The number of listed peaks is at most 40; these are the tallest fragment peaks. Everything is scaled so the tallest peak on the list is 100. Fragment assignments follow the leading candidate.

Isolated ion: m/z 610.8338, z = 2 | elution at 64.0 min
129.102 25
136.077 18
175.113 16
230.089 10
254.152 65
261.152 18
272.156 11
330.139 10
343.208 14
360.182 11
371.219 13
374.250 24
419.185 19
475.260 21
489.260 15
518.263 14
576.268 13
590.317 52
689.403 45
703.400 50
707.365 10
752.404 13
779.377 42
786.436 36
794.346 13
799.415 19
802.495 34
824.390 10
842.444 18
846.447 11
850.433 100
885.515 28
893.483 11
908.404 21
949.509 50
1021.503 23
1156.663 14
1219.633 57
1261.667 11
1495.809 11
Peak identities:
* 261.15 = y2 +NK
* 489.26 = y4 +DL
* 590.32 = y5 +T
* 703.40 = y6 +I
* 850.43 = y7 +M[Oxidation]
* 949.51 = y8 +V
* 475.26 = y8++
* 272.16 = b3 +GTI
* 518.26 = b5 +VM[Oxidation]
* 129.10 = y1-H2O
* 786.44 = y7-CH4SO
* 254.15 = b3-H2O
Best match: GTIVM[Oxidation]ITDLNK
Estimated confidence: very strong
Not ruled out: n/a
PTMs: oxidation on M5; Formula: C52H93N13O18S; Theoretical neutral mass: 1219.6482 Da; Mass error: +3.9 ppm; Explained intensity: 46%; Cleavages seen: 6 of 10; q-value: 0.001; Order not fixed by the main ion series: G1-I3, D8-L9, N10-K11

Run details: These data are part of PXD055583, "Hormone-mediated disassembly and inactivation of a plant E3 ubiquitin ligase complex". Origin (species): Arabidopsis thaliana. Digestion enzyme: trypsin. The mass spectrometer used for acquisition was TripleTOF 5600.